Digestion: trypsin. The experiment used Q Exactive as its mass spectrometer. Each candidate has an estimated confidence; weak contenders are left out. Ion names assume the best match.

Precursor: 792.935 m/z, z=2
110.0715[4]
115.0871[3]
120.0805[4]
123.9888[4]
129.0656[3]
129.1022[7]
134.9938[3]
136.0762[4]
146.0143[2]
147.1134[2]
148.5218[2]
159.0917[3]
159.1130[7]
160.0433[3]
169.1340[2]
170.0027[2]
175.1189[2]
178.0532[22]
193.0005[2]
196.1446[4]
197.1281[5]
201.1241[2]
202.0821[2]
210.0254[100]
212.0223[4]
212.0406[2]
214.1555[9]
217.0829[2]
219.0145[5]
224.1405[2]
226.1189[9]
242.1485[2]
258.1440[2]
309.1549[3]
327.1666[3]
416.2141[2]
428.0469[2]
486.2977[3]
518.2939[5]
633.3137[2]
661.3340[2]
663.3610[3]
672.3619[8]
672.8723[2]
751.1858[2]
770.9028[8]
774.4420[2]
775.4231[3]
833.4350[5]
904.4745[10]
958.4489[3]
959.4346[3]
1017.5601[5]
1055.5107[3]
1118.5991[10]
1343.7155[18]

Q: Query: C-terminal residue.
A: It is arginine (R).

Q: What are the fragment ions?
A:
* 175.1189 = y1
* 518.2939 = y4
* 633.3137 = y5
* 833.4350 = y7
* 904.4745 = y8
* 1017.5601 = y9
* 1118.5991 = y10
* 1343.7155 = y12
* 672.3619 = y12²⁺
* 242.1485 = b2
* 663.3610 = y12-H2O²⁺
* 224.1405 = b2-H2O
* 214.1555 = a2
* 309.1549 = int. PQT-H2O
* 327.1666 = int. PQT

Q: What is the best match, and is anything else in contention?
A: {"QIPQTLASIDTLER": 0.99}